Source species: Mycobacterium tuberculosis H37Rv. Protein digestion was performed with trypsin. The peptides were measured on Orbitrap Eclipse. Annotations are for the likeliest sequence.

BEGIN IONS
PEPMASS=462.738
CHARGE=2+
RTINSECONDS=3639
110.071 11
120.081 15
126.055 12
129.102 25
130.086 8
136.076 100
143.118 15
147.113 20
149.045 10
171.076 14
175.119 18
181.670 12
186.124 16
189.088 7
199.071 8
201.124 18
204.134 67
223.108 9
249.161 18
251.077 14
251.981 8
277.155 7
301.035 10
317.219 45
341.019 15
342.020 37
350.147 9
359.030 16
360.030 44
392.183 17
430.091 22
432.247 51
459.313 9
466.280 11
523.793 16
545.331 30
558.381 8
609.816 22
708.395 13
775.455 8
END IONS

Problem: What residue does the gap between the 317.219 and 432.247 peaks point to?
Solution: The match is aspartate (D): gap 115.028, residue mass 115.027.

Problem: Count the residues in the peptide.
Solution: 8 residues in total.

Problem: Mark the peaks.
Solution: 147.113 y1 +K | 204.134 y2 +G | 317.219 y3 +I | 432.247 y4 +D | 545.331 y5 +L | 708.395 y6 +Y | 129.102 y1-H2O | 130.086 y1-NH3 | 186.124 y2-H2O | 199.071 b2-H2O | 189.088 a2 | 249.161 int(YL-CO) | 277.155 int(YL) | 392.183 int(YLD) | 136.076 imm. Y

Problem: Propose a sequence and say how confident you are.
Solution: ESYLDIGK - confident, 99%

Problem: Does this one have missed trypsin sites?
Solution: None present.

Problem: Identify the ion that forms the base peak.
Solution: What appears at m/z 136.076 is imm. Y, namely the immonium ion of tyrosine.

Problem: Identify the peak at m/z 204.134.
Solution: m/z 204.134 is y2: the last 2 residues (GK), charge 1+.